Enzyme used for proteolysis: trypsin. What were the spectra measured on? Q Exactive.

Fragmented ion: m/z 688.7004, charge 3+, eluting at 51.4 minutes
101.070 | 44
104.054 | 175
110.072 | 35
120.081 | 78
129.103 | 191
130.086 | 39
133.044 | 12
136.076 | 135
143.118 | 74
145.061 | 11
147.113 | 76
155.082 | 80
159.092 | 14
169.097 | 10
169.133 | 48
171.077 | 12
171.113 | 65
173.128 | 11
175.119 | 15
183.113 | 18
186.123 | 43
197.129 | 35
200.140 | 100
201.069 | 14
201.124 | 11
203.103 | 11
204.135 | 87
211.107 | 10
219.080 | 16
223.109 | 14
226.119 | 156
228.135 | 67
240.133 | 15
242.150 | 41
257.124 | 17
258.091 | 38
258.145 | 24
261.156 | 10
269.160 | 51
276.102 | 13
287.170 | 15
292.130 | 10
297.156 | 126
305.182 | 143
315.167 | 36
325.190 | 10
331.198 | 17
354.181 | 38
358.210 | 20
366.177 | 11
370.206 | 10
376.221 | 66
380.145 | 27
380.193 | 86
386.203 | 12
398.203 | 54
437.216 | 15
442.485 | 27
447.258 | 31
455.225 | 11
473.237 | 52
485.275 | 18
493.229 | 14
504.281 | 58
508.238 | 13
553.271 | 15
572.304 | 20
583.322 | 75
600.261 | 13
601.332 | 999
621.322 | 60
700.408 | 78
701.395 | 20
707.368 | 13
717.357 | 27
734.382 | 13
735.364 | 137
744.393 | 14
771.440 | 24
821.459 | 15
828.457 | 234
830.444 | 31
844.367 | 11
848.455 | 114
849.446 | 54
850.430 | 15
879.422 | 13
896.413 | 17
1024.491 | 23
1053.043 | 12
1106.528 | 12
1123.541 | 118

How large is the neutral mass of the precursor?
2063.079 Da, calculated as (m/z − 1.00728) × 3.

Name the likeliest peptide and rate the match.
1) NLKESYIMSGIGAVPGAATGK 0.99

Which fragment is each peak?
104.054: immonium M
129.103: y1-18
130.086: y1-17
136.076: immonium Y
143.118: int. GI-28
145.061: int. SG
147.113: y1
155.082: int. PG
169.133: int. VP-28
171.113: int. GI
186.123: y2-18
197.129: int. VP
200.140: a2
201.069: int. MS-18
204.135: y2
211.107: b2-17
219.080: int. MS
226.119: int. PGA
228.135: b2
240.133: int. KE-18
242.150: int. IGA
258.091: int. MSG-18
258.145: int. KE
276.102: int. MSG
287.170: y3-18
297.156: int. PGAA
305.182: y3
315.167: int. SGIG
325.190: int. GAVP
358.210: y4-18
376.221: y4
380.145: int. ESY
398.203: int. PGAAT
447.258: y5
455.225: int. PGAATG
485.275: b4
493.229: int. ESYI
504.281: y6
508.238: int. KESY
553.271: b10-18^2+
572.304: b5
583.322: y7-18
601.332: y7
700.408: y8
717.357: b6-18
735.364: b6
771.440: y9
828.457: y10
830.444: b7-18
848.455: b7
1106.528: b10-17
1123.541: b10

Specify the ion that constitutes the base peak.
The ion at m/z 601.332 is y7, corresponding to the last 7 residues (PGAATGK), charge 1+.

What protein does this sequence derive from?
Pyruvate, phosphate dikinase (ppdK, A0A0B7GVS2, Treponema phagedenis), residues 402 to 422.